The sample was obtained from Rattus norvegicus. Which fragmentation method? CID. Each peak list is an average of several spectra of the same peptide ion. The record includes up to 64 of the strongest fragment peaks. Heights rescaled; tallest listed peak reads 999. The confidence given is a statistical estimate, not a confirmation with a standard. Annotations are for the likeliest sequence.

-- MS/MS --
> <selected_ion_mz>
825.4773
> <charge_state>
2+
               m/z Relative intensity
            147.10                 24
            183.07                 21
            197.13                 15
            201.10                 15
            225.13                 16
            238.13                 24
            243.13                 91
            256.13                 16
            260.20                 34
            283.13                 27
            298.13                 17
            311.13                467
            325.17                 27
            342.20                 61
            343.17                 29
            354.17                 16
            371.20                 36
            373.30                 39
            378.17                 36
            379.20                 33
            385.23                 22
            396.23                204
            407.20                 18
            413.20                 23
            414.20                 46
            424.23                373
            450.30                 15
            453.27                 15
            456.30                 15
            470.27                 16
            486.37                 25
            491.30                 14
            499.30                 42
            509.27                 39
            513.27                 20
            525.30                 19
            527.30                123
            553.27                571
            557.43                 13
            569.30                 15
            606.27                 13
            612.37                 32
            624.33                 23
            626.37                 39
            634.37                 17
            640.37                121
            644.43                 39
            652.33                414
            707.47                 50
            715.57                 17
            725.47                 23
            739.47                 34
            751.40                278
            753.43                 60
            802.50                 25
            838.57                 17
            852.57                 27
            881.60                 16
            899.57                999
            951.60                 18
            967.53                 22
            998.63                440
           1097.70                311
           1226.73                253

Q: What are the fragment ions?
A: 260.20 y2+ +IK | 486.37 y4+ +LI | 644.43 y6+ +SA | 802.50 y8+ +SA | 899.57 y9+ +P | 998.63 y10+ +V | 1097.70 y11+ +V | 1226.73 y12+ +E | 311.13 b3+ +Q[Gln->pyro-Glu]AQ | 424.23 b4+ +I | 553.27 b5+ +E | 652.33 b6+ +V | 751.40 b7+ +V | 491.30 y10-NH3++ | 407.20 b4-NH3+ | 283.13 a3+ | 624.33 a6+ | 197.13 internal-VP | 243.13 internal-IE | 256.13 internal-PSA | 342.20 internal-IEV | 343.17 internal-PSAS | 371.20 internal-QIE | 414.20 internal-PSASA | 470.27 internal-QIEV

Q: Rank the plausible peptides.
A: {"Q[Gln->pyro-Glu]AQIEVVPSASALIIK": "99%"}

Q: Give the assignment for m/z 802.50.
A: The ion y8+ gives the peak at m/z 802.50; it corresponds to the last 8 residues (SASALIIK), charge 1+.